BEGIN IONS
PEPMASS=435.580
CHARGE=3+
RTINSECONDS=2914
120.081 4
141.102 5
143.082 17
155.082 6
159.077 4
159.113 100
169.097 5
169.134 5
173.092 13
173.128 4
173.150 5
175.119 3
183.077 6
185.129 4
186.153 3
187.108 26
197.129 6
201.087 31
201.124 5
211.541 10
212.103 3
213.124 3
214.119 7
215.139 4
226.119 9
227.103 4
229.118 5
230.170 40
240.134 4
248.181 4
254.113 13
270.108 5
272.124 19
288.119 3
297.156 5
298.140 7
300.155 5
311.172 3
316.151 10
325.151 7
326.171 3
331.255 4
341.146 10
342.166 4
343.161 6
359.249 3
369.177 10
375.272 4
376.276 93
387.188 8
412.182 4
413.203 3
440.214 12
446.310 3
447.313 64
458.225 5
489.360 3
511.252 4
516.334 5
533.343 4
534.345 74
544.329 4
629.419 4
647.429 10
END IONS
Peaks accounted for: y1 376.276 | y2 447.313 | y3 534.345 | y4 647.429 | b2 187.108 | b3 316.151 | b4 387.188 | b5 458.225 | y1-17 359.249 | y3-18 516.334 | y4-18 629.419 | b2-18 169.097 | b3-18 298.140 | b4-18 369.177 | b5-18 440.214 | b6-18 511.252 | a2 159.113 | int AA 143.082 | int SA 159.077 | int EA-28 173.092 | int LS-28 173.128 | int EA-18 183.077 | int EA 201.087 | int LS 201.124 | int AAA 214.119 | int VE 229.118 | int EAA-18 254.113 | int EAA 272.124 | int VEA 300.155 | int EAAA 343.161 | whole tag 230.170
Putative peptide: SVEAAAELSAK(+229.16) (99%)
Modified residues: a TMT 6/10/11-plex tag on K11
Formula: C53[13C]4H98N13[15N]O20
Calculated mass: 1303.7186 Da
Matched intensity: 80%
Backbone bonds with an ion: 8 of 10
From protein: Parathymosin (Ptms, Q9D0J8)
Protein's organism: Mus musculus
Precursor neutral mass: 1303.718 Da

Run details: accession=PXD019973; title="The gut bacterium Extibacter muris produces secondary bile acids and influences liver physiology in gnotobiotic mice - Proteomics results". Biological source: Mus musculus. Mice were colonized from birth with the minimal microbiota Oligo-MM with or without Extibacter muris and fed a low-fat or high-fat diet for eight weeks. Liver proteomes were measured by TMT-labelled untargeted proteomics to assess the effect of E. muris colonization. The peptides result from digestion with trypsin. Data acquired on Q Exactive HF.